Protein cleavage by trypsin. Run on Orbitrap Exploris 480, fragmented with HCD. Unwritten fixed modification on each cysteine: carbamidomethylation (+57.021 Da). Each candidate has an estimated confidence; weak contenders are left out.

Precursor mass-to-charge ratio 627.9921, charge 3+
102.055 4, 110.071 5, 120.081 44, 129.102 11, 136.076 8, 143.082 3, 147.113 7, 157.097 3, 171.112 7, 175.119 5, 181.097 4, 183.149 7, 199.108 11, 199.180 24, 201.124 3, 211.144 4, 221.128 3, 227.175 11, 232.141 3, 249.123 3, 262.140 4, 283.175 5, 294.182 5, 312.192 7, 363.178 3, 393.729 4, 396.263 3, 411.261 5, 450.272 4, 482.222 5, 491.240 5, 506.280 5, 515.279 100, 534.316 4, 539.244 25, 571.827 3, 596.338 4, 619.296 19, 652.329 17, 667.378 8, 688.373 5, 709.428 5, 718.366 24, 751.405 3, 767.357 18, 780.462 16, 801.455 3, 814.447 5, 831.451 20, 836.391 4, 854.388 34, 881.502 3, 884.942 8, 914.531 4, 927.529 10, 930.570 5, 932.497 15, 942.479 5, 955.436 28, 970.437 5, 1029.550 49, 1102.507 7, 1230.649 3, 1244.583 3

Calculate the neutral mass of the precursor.
1880.954 Da, from (m/z − 1.00728) × 3.

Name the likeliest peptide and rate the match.
LPGKLEAAFTSDLGGYDK [near certain]

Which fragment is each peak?
147.113 (y1); 262.140 (y2); 482.222 (y4); 539.244 (y5); 652.329 (y6); 767.357 (y7); 854.388 (y8); 955.436 (y9); 1102.507 (y10); 1244.583 (y12); 884.942 (y17^2); 211.144 (b2); 396.263 (b4); 709.428 (b7); 780.462 (b8); 927.529 (b9); 129.102 (y1-H2O); 506.280 (b10-NH3^2); 183.149 (a2); 283.175 (internal PGK); 596.338 (internal PGKLEA); 102.055 (imm. E); 120.081 (imm. F); 136.076 (imm. Y)
Another precursor seems to contribute: LLPTLVQQMGR (2+, m/z 628.36): 175.119 (y1); 227.175 (b2); 232.141 (y2); 363.178 (y3); 491.240 (y4); 619.296 (y5); 718.366 (y6); 831.451 (y7); 932.497 (y8); 1029.550 (y9)